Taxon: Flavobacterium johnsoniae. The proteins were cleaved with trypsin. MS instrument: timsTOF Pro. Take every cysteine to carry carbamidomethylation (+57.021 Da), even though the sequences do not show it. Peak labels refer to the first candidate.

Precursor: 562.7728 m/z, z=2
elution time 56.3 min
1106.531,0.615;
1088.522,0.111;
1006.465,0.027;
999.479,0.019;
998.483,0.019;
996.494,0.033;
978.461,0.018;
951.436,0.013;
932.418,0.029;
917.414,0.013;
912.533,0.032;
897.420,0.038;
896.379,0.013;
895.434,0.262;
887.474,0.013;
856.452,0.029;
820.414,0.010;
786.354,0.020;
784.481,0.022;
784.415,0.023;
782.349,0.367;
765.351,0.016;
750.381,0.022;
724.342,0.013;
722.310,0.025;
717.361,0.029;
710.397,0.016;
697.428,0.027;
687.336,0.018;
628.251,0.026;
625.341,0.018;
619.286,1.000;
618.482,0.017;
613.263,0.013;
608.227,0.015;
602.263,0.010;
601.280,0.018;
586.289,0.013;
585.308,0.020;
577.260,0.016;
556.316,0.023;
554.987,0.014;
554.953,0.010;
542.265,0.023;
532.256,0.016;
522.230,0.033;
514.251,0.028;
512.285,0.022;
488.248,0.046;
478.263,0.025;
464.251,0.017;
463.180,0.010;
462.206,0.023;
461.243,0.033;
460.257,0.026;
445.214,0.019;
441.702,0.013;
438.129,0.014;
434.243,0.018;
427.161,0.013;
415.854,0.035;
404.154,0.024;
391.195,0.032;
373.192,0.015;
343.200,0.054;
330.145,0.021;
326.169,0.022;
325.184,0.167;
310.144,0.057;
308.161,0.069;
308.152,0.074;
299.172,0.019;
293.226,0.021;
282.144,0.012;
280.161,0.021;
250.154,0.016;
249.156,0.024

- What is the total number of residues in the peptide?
  9 residues long.

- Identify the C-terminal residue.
  Arginine, R.

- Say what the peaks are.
  391.20 = y3 +TDR; 522.23 = y4 +M; 619.29 = y5 +P; 310.14 = y5 2+; 782.35 = y6 +Y; 895.43 = y7 +L; 996.49 = y8 +T; 343.20 = b3 +QTL; 601.28 = y5-H2O; 602.26 = y5-NH3; 978.46 = y8-H2O; 325.18 = b3-H2O; 326.17 = b3-NH3; 488.25 = b4-H2O; 585.31 = b5-H2O; 586.29 = b5-NH3; 932.42 = b8-H2O; 330.15 = PMT internal

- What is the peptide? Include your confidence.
  - QTLYPMTDR, 99%

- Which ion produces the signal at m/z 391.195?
  m/z: 391.195 | Ion: y3 | Description: the last 3 residues (TDR), charge 1+

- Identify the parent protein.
  YaiO beta-barrel domain-containing protein (Fjoh_3923, A5FCY8), residues 79 to 87.

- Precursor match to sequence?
  Computed m/z 562.7739, giving -1.9 ppm error.